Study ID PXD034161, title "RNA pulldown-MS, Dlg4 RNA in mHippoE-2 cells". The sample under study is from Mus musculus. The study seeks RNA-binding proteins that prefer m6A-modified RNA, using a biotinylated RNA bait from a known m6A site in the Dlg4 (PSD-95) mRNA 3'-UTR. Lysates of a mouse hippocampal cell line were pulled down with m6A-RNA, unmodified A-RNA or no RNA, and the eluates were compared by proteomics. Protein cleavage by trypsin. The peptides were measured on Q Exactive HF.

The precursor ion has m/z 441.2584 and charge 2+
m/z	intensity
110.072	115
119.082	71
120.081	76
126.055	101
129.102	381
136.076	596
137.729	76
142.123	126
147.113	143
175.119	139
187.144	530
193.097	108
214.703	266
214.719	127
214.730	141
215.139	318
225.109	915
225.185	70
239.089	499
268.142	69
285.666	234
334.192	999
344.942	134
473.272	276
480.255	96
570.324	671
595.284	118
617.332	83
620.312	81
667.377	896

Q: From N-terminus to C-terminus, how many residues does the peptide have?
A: Number of residues: 9.

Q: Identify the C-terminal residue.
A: Lysine, written K.

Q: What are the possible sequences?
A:
  ITPPPGATK 99%

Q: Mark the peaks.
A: [(129.102, "y1-H2O"), (147.113, "y1"), (187.144, "a2"), (215.139, "b2"), (285.666, "y6++"), (334.192, "y7++"), (473.272, "y5"), (570.324, "y6"), (667.377, "y7")]